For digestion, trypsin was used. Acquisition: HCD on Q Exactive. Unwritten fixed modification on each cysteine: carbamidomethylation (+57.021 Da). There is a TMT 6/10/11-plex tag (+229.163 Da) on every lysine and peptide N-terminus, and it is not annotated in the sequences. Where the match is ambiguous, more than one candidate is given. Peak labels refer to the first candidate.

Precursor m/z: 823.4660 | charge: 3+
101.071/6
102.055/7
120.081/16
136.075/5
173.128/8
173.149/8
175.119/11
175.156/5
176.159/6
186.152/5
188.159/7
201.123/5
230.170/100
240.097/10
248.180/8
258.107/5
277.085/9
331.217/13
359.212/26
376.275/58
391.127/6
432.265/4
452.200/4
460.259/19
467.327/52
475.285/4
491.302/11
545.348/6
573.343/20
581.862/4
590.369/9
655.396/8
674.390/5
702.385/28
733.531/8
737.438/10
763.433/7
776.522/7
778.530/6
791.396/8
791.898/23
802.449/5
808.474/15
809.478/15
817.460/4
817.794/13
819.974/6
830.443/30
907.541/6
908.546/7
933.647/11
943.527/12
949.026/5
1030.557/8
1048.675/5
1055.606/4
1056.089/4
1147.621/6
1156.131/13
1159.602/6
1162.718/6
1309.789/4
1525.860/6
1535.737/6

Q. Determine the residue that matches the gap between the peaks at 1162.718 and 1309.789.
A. The spacing comes out at 147.071. That corresponds to phenylalanine (F), residue mass 147.068.

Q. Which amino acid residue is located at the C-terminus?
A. Lysine [K].

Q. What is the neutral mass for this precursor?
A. A neutral mass of 2467.376 Da follows from (m/z − 1.00728) × 3.

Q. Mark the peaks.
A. 376.275 [y1]; 733.531 [y2]; 933.647 [y4]; 467.327 [y4 2+]; 1048.675 [y5]; 1162.718 [y6]; 581.862 [y6 2+]; 1309.789 [y7]; 655.396 [y7 2+]; 1525.860 [y9]; 763.433 [y9 2+]; 819.974 [y10 2+]; 359.212 [b1]; 460.259 [b2]; 573.343 [b3]; 702.385 [b4]; 830.443 [b5]; 943.527 [b6]; 1030.557 [b7]; 1159.602 [b8]; 1535.737 [b11]; 331.217 [a1]; 432.265 [a2]; 545.348 [a3]; 674.390 [a4]; 802.449 [a5]; 817.460 [precursor-H2O 3+]; 817.794 [precursor-NH3 3+]; 173.128 [int LS-CO]; 201.123 [int LS]; 240.097 [int EQ-H2O]; 258.107 [int EQ]; 101.071 [Q immonium]; 102.055 [E immonium]; 120.081 [F immonium]; 230.170 [intact tag]

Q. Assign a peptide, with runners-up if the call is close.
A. ETLEQLSEFNDSLKK [very high, 99%]

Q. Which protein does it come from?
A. Protein LZIC (Lzic, Q8K3C3), residues 48 to 62.